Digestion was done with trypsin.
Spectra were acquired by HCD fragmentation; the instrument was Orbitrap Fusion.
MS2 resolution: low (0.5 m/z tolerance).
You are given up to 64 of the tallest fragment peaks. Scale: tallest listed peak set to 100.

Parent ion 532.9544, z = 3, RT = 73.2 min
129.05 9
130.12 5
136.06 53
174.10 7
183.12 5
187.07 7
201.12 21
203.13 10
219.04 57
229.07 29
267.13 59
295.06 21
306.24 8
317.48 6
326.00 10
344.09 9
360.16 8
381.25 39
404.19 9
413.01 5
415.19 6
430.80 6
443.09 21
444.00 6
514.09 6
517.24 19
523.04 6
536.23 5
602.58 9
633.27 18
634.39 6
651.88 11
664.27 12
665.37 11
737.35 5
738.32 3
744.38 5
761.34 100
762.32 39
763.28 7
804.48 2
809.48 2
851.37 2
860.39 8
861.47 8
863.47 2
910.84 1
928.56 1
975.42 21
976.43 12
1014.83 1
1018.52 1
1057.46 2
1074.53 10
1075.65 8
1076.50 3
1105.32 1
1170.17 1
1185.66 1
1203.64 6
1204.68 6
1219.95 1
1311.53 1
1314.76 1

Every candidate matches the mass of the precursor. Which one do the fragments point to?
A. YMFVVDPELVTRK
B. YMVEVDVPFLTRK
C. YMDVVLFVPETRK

B, i.e. YMVEVDVPFLTRK. Matching b and y ions: 4 for A, 16 for B and 5 for C.

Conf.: 99%
Peak assignments:
* 129.05 = y1-H2O
* 136.06 = Y immonium
* 203.13 = y3^2
* 267.13 = a2
* 295.06 = b2
* 326.00 = y8^3
* 360.16 = b6-H2O^2
* 381.25 = y6^2
* 404.19 = y3
* 430.80 = y7^2
* 517.24 = y4
* 523.04 = b4
* 602.58 = y10^2
* 651.88 = y11^2
* 664.27 = y5
* 737.35 = b6
* 744.38 = y6-NH3
* 761.34 = y6
* 762.32 = y6+i
* 860.39 = y7
* 975.42 = y8
* 976.43 = y8+i
* 1057.46 = y9-NH3
* 1074.53 = y9
* 1075.65 = y9+i
* 1203.64 = y10